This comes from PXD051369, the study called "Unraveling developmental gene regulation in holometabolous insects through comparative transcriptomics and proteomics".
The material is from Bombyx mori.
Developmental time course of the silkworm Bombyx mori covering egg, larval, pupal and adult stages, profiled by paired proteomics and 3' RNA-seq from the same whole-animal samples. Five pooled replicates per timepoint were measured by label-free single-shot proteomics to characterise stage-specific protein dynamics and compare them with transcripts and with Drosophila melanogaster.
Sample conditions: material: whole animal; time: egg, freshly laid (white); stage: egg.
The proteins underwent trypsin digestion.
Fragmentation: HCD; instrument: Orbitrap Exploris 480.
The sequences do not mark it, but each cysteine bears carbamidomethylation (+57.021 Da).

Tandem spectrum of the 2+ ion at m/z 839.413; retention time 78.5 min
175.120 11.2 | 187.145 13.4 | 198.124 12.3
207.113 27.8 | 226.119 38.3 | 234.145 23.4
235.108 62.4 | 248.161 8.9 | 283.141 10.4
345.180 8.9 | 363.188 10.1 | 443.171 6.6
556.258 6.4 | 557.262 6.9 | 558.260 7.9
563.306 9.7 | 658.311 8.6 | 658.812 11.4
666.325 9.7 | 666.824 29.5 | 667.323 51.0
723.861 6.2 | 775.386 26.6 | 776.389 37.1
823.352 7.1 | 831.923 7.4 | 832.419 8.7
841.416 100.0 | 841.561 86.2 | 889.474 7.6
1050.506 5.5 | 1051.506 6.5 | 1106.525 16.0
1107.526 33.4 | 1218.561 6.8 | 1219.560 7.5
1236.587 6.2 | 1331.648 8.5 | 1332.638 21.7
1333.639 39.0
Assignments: 234.145 y(2) +SK | 363.188 y(3) +E | 563.306 y(5) +TV | 775.386 y(7) +PD | 235.108 b(2) +YA | 345.180 y(3)-H2O | 207.113 a(2) | 283.141 int PQG | 443.171 int PQGC | 556.258 int PQGCL
Putative peptide: YALPQGCLPDTVESK (highly likely, 90%)
PTMs: only the fixed ones | Calculated monoisotopic mass: 1676.8080 Da | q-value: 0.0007 | Species: Bombyx mori | Residues the ladder does not order: Y1-A2, L3-L8, P9-D10, T11-V12, S14-K15